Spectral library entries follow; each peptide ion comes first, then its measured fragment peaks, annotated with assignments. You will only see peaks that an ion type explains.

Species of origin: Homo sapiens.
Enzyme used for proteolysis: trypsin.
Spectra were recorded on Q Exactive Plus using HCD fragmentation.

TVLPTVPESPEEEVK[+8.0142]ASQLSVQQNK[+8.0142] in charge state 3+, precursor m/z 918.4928
• mz:199.108 int:15 = PT internal
• mz:201.124 int:51 = b2+
• mz:211.144 int:2 = LP internal
• mz:227.104 int:5 = PE internal
• mz:269.168 int:4 = y2+
• mz:280.166 int:21 = PTV-H2O internal
• mz:294.182 int:4 = LPT-H2O internal
• mz:298.177 int:11 = PTV internal
• mz:312.194 int:5 = LPT internal
• mz:314.136 int:6 = PES internal
• mz:314.207 int:8 = b3+
• mz:380.204 int:3 = y3-NH3+
• mz:383.269 int:3 = a4+
• mz:393.253 int:4 = b4-H2O+
• mz:397.231 int:4 = y3+
• mz:411.259 int:4 = b4+
• mz:508.265 int:4 = y4-NH3+
• mz:525.290 int:5 = y4+
• mz:611.377 int:2 = b6+
• mz:624.360 int:3 = y5+
• mz:669.274 int:2 = PESPEE internal
• mz:711.392 int:9 = y6+
• mz:814.094 int:7 = y22+++
• mz:824.475 int:5 = y7+
• mz:851.787 int:2 = y23+++
• mz:915.486 int:12 = y16++
• mz:952.533 int:2 = y8+
• mz:959.002 int:11 = y17++
• mz:1023.515 int:3 = y18++
• mz:1039.567 int:8 = y9+
• mz:1063.048 int:6 = y19-H2O++
• mz:1063.539 int:9 = y19-NH3++
• mz:1072.053 int:100 = y19++
• mz:1110.601 int:10 = y10+
• mz:1121.584 int:8 = y20++
• mz:1172.111 int:4 = y21++
• mz:1211.619 int:3 = y22-H2O++
• mz:1220.639 int:23 = y22++
• mz:1246.721 int:8 = y11+
• mz:1345.786 int:3 = y12+
• mz:1474.822 int:3 = y13+
• mz:1829.975 int:6 = y16+
• mz:1916.990 int:3 = y17+
Match confidence: high, 99%

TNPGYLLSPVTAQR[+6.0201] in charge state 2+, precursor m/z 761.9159
• mz:155.082 int:23 = PG internal
• mz:173.129 int:8 = LS-CO internal
• mz:181.140 int:10 = y1+
• mz:185.093 int:5 = SP internal
• mz:188.103 int:3 = a2+
• mz:201.123 int:6 = LS internal
• mz:212.104 int:4 = NP internal
• mz:216.098 int:22 = b2+
• mz:318.145 int:44 = PGY internal
• mz:353.145 int:13 = b4-NH3+
• mz:370.172 int:5 = b4+
• mz:431.229 int:26 = PGYL internal
• mz:481.283 int:5 = y4+
• mz:516.211 int:6 = b5-NH3+
• mz:533.236 int:5 = b5+
• mz:544.314 int:11 = PGYLL internal
• mz:629.298 int:7 = b6-NH3+
• mz:645.367 int:5 = y12-H2O++
• mz:654.378 int:19 = y12++
• mz:660.376 int:5 = y6-NH3+
• mz:677.404 int:64 = y6+
• mz:764.437 int:100 = y7+
• mz:877.521 int:88 = y8+
• mz:990.605 int:56 = y9+
• mz:1153.669 int:19 = y10+
• mz:1210.690 int:20 = y11+
• mz:1307.743 int:31 = y12+
Match confidence: high, 98%

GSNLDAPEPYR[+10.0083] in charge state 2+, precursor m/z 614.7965
• mz:136.076 int:9 = imm(Y)
• mz:141.102 int:5 = AP-CO internal
• mz:145.061 int:6 = b2+
• mz:169.097 int:4 = AP internal
• mz:185.127 int:16 = y1+
• mz:200.139 int:14 = NL-CO internal
• mz:202.082 int:5 = SN internal
• mz:228.134 int:9 = NL internal
• mz:241.093 int:9 = b3-H2O+
• mz:259.104 int:28 = b3+
• mz:327.166 int:4 = y5-H2O++
• mz:343.161 int:5 = NLD internal
• mz:344.195 int:10 = a4+
• mz:354.178 int:10 = b4-H2O+
• mz:372.188 int:7 = b4+
• mz:445.243 int:37 = y3+
• mz:470.191 int:6 = b5-NH3+
• mz:541.224 int:5 = b6-NH3+
• mz:574.284 int:5 = y4+
• mz:671.339 int:100 = y5+
• mz:742.377 int:82 = y6+
• mz:839.387 int:6 = y7-H2O+
• mz:857.404 int:82 = y7+
• mz:970.491 int:18 = y8+
Match confidence: high, 99%